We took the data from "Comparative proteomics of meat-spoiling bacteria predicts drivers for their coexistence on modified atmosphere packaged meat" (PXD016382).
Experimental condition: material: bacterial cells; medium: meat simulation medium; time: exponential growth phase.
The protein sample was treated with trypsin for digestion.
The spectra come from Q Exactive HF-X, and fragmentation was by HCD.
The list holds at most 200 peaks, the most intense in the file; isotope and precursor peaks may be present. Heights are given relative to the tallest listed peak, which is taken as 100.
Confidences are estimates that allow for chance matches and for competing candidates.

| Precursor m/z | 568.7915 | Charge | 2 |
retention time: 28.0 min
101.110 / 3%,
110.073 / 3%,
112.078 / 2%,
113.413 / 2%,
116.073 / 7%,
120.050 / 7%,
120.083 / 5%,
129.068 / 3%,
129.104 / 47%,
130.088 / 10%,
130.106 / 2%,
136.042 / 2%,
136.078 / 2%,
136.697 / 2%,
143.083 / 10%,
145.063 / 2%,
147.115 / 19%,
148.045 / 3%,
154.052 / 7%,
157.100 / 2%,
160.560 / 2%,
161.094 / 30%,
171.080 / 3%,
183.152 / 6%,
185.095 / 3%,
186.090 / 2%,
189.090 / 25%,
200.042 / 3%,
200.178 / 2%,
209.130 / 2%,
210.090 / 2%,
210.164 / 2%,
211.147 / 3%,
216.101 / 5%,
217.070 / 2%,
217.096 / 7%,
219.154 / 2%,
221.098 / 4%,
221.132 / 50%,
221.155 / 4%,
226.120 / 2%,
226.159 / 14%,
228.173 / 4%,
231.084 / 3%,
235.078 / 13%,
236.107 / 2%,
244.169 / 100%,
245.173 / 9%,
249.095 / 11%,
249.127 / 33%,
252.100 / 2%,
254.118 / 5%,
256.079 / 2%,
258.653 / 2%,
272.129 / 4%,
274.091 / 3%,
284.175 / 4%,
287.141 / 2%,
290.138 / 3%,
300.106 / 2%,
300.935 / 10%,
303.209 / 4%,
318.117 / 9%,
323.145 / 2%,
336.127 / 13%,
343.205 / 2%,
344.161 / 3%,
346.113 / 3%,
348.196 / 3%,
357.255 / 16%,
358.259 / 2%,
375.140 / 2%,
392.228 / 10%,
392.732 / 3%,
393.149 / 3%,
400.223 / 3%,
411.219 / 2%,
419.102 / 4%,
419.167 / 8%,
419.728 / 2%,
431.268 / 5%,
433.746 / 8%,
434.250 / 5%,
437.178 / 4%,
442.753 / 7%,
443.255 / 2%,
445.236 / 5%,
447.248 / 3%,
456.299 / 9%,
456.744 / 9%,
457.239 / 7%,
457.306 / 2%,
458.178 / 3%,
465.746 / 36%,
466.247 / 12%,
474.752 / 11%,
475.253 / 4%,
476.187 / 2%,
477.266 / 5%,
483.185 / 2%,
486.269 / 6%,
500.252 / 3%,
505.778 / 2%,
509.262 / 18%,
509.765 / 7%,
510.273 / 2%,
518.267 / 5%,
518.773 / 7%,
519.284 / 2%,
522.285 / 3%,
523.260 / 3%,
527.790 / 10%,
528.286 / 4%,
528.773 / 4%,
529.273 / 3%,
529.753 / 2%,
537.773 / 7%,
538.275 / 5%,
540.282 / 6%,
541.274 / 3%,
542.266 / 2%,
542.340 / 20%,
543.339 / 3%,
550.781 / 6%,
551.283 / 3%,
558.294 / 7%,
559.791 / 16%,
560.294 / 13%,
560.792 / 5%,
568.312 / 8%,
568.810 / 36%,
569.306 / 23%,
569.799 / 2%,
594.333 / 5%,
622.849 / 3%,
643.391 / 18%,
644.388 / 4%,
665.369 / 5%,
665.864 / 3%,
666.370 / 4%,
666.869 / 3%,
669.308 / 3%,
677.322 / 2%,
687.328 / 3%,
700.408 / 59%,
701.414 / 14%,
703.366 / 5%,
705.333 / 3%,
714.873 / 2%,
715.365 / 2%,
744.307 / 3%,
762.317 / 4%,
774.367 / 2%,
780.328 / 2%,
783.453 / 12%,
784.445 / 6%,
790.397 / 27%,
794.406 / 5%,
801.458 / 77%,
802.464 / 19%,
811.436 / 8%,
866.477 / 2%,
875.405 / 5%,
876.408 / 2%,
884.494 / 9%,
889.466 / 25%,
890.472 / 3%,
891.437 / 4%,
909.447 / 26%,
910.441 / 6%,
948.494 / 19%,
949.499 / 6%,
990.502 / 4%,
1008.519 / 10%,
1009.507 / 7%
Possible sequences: {"TSM[+15.9949]TGTGQLPK": "99%"}
Calculated monoisotopic mass: 1135.5543 Da
Error: +12.4 ppm
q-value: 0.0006
From protein: Serine--tRNA ligase (serS, A0A1D2L135)
Protein positions: 203-213
Neutral mass: 1135.568 Da
Interpreted peaks: immonium K at 101.110, y1-H2O at 129.104, y1-NH3 at 130.088, y1-H2O 13C at 130.106, y1 at 147.115, a2 at 161.094, b2-H2O at 171.080, internal LP-CO at 183.152, internal GQ at 186.090, b2 at 189.090, internal LP at 211.147, internal GTG at 216.101, internal M[+15.9949]T-CO at 221.098, y2-H2O at 226.159, internal M[+15.9949]T-H2O at 231.084, internal SM[+15.9949] at 235.078, y2 at 244.169, y2 13C at 245.173, internal M[+15.9949]T at 249.095, b3-CH4SO at 272.129, internal TGQ at 287.141, b3-H2O at 318.117, b3 at 336.127, internal GTGQ at 344.161, y3 at 357.255, y3 13C at 358.259, y8-H2O++ at 392.228, y8-H2O++ 13C at 392.732, internal SM[+15.9949]TG at 393.149, internal TGQL at 400.223, b4-H2O at 419.167, b4 at 437.178, y9-CH4SO++ at 442.753, y9-CH4SO++ 13C at 443.255, y9-H2O++ at 465.746, y9-H2O++ 13C at 466.247, y9++ at 474.752, y9++ 13C at 475.253, b5-H2O at 476.187, y10-CH4SO++ at 486.269, y10-H2O++ at 509.262, y10-H2O++ 13C at 509.765, y10++ at 518.267, y5 at 542.340, y5 13C at 543.339, precursor-H2O++ at 559.791, precursor-H2O++ 13C at 560.294, precursor-H2O++ 13C2 at 560.792, y6 at 643.391, y7 at 700.408, y7 13C at 701.414, b8-H2O at 762.317, b8 at 780.328, y8-H2O at 783.453, y8 at 801.458, y8 13C at 802.464, b9-H2O at 875.405, b9-H2O 13C at 876.408, y9-CH4SO at 884.494, y9 at 948.494, y9 13C at 949.499
Probably co-isolated: KVDEAYGAGVK [z=2] - b2 at 228.173, y3 at 303.209, b3 at 343.205, y5 at 431.268, y6 at 594.333, y7 at 665.369, b9 at 891.437, y9 at 909.447, b10 at 990.502, y10 at 1008.519